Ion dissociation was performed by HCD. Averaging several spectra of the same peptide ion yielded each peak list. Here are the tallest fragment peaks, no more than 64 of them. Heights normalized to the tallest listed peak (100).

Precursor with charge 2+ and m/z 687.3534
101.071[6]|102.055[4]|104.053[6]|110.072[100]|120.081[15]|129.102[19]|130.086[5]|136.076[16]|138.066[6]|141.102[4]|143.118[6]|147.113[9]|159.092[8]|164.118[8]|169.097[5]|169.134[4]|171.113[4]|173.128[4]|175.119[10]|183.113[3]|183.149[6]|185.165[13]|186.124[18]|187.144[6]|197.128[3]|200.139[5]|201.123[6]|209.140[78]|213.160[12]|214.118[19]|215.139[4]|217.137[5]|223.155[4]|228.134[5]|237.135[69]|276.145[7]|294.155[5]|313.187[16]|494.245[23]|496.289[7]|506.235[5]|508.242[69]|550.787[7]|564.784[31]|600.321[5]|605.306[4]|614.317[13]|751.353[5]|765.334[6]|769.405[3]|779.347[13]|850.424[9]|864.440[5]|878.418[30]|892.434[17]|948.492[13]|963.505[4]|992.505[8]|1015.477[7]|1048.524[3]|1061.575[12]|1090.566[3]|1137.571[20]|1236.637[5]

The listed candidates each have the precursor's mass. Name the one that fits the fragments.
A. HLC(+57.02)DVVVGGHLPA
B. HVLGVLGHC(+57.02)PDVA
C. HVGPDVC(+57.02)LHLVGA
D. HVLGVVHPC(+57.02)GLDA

C - HVGPDVC(+57.02)LHLVGA. The b and y ion matches total 3 for A, 3 for B, 14 for C and 3 for D.

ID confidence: high
Fragment assignments:
110.072 → immonium H
185.165 → int. LV-CO
209.140 → a2
213.160 → int. LV
228.134 → y3-H2O
237.135 → b2
276.145 → b3-H2O
294.155 → b3
496.289 → y5
506.235 → b5
508.242 → b9(2+)
564.784 → b10(2+)
605.306 → b6
614.317 → b11(2+)
765.334 → b7
769.405 → y7
850.424 → a8
878.418 → b8
1015.477 → b9
1137.571 → y11
1236.637 → y12